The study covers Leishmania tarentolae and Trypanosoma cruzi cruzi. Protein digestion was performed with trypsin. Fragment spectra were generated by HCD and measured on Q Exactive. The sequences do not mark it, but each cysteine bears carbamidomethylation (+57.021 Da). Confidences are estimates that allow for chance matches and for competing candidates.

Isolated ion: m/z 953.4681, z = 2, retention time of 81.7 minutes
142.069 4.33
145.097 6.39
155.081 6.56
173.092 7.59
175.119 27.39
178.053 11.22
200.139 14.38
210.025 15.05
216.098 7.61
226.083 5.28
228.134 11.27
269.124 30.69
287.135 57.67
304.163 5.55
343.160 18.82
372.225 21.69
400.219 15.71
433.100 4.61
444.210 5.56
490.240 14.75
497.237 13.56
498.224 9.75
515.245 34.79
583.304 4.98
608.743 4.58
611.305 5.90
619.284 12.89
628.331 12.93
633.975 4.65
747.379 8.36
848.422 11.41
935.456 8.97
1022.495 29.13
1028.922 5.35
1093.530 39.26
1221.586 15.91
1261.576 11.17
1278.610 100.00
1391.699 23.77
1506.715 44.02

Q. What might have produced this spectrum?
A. ATNIDIGQASSTKEWER - high, 99%

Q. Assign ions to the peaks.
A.
* 145.097 = a2
* 155.081 = b2-H2O
* 173.092 = b2
* 175.119 = y1
* 200.139 = int(NI-CO)
* 216.098 = int(TN)
* 228.134 = int(NI)
* 269.124 = b3-H2O
* 287.135 = b3
* 304.163 = y2
* 343.160 = int(NID)
* 372.225 = a4
* 400.219 = b4
* 444.210 = int(TNID)
* 490.240 = y3
* 497.237 = b5-H2O
* 498.224 = b5-NH3
* 515.245 = b5
* 611.305 = y10++
* 619.284 = y4
* 628.331 = b6
* 747.379 = y5
* 848.422 = y6
* 935.456 = y7
* 1022.495 = y8
* 1093.530 = y9
* 1221.586 = y10
* 1261.576 = y11-NH3
* 1278.610 = y11
* 1391.699 = y12
* 1506.715 = y13

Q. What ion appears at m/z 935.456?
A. The m/z 935.456 peak is y7, meaning the last 7 residues (STKEWER), charge 1+.

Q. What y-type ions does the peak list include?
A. y1, y2, y3, y4, y5, y6, y7, y8, y9, y10, y11, y12 and y13.

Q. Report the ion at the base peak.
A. That peak, m/z 1278.610, is y11: the last 11 residues (GQASSTKEWER), charge 1+.

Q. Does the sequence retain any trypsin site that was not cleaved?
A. 1; cleavage was missed after K13.